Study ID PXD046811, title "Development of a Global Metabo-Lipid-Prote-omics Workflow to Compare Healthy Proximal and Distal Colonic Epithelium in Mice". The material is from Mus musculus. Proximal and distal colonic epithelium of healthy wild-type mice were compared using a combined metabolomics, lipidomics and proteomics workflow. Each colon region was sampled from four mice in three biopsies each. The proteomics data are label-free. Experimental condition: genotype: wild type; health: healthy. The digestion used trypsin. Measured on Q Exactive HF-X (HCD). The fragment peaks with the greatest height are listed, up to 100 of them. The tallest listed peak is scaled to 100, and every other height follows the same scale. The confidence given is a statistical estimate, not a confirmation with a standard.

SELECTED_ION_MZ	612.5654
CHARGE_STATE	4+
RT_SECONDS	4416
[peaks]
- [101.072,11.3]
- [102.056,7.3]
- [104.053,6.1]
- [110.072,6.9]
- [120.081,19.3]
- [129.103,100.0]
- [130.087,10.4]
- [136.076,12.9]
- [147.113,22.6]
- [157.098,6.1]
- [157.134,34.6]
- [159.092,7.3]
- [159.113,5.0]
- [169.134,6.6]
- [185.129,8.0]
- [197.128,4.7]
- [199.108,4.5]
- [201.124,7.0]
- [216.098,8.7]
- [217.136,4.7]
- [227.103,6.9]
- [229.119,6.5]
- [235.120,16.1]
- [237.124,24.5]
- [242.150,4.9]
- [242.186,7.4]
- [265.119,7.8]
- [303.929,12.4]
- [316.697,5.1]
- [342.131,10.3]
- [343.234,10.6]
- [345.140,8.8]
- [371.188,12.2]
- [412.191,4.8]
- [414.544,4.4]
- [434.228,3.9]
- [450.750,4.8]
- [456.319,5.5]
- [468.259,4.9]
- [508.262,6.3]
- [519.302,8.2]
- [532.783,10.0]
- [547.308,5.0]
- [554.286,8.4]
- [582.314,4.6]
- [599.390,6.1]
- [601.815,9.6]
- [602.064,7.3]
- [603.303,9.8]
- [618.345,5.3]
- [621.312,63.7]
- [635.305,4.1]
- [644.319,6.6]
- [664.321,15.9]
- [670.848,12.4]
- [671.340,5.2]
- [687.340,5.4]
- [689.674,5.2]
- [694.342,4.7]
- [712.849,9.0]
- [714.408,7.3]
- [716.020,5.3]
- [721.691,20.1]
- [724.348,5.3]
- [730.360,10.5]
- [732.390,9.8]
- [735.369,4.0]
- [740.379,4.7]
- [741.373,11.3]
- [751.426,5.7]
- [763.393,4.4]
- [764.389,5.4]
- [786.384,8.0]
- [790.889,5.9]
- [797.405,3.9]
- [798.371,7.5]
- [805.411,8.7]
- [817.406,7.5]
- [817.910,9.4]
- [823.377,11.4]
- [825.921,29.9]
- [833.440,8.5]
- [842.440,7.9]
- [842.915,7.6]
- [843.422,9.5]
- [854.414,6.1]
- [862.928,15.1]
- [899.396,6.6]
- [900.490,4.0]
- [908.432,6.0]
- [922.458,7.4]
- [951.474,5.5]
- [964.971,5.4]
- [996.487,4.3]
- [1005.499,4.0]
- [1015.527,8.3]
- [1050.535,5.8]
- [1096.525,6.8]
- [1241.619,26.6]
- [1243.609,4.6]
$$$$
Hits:
1) (+43.01)-IKPHLMSQEVPEDWDKQPVK (low, 60%)
2) IK(+43.01)PHLMSQEVPEDWDKQPVK (very low, 15%)
Measured neutral mass: 2446.232 Da
Assignments (first sequence):
* 147.113 = y1
* 343.234 = y3
* 599.390 = y5
* 714.408 = y6
* 900.490 = y7
* 450.750 = y7++
* 1015.527 = y8
* 508.262 = y8++
* 1241.619 = y10
* 621.312 = y10++
* 414.544 = y10+++
* 670.848 = y11++
* 735.369 = y12++
* 842.915 = y14++
* 908.432 = y15++
* 964.971 = y16++
* 721.691 = y18+++
* 764.389 = y19+++
* 157.098 = b1
* 519.302 = b4
* 316.697 = b5++
* 554.286 = b9++
* 130.087 = y1-NH3
* 790.889 = y13-NH3++
* 833.440 = b7-NH3
* 129.103 = a1
* 342.131 = int. PED
* 345.140 = int. SQE
* 101.072 = imm Q
* 102.056 = imm E
* 104.053 = imm M
* 110.072 = imm H
* 159.092 = imm W
* 843.422 = y14++ isotope